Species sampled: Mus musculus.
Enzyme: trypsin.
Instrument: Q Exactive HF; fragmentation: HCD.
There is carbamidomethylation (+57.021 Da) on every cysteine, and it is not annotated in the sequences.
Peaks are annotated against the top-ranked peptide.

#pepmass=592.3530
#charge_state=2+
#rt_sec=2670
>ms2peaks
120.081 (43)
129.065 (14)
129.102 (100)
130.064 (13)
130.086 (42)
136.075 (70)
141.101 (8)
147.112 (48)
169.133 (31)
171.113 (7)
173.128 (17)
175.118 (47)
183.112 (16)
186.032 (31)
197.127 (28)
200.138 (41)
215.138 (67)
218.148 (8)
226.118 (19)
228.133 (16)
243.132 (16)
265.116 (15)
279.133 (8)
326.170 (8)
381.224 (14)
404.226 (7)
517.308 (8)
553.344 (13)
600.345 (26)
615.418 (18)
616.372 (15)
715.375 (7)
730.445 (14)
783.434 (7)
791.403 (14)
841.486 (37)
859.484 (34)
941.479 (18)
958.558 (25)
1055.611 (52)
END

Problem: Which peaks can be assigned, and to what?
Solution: y1 (175.12) | int PVE (326.17) | y5 (615.42) | y6 (730.45) | y7-H2O (841.49) | y7 (859.48) | y8 (958.56) | y9 (1055.61)

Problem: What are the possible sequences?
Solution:
#1 KPVEDIILTR 99%

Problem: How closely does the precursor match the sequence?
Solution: Error in ppm: -4.9 (calculated m/z 592.3559).

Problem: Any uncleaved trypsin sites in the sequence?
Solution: It has none.

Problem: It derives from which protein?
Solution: Gamma-tubulin complex component 2 (Tubgcp2, Q921G8), residues 541 to 550.

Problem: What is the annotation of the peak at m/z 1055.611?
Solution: The signal at m/z 1055.611 corresponds to y9, namely the last 9 residues (PVEDIILTR), charge 1+.